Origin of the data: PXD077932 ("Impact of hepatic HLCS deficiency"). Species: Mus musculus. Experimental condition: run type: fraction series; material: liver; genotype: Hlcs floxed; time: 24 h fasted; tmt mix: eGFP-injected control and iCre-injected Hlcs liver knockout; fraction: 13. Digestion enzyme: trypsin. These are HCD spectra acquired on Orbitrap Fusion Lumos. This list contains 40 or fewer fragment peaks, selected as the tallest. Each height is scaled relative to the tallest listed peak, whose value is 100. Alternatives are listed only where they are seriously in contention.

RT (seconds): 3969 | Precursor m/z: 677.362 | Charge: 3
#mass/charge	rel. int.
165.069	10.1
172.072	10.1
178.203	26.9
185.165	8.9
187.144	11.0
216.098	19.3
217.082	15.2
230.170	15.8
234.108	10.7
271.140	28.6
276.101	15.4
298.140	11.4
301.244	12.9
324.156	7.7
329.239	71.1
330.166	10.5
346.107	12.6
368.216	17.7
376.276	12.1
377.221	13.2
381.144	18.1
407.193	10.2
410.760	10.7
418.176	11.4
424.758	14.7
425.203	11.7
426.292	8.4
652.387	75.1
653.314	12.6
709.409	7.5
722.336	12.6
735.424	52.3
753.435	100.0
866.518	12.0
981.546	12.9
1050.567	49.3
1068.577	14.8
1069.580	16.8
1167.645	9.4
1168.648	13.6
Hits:
1) [+229.1629]-VPPETIDSVIVGNVM[+15.9949]QS	99%
Bonds covered: 10 of 16 | Specificity: one end was not made by the enzyme | Order taken from the database: P3-E4, I10-V14, Q16-S17
Fragment annotation:
ion	m/z
internal GN	172.072
y2-H2O	216.098
y2-NH3	217.082
tag ion	230.170
y2	234.108
internal VGN	271.140
internal M[+15.9949]Q	276.101
a1	301.244
internal PPE	324.156
b1	329.239
internal TID	330.166
y3	381.144
internal GNVM[+15.9949]	418.176
internal PPET	425.203
b2	426.292
b4	652.387
internal PPETID	653.314
b5-H2O	735.424
b5	753.435
b6	866.518
b7	981.546
b8-H2O	1050.567
b8	1068.577
b8 M+1	1069.580
b9	1167.645
b9 M+1	1168.648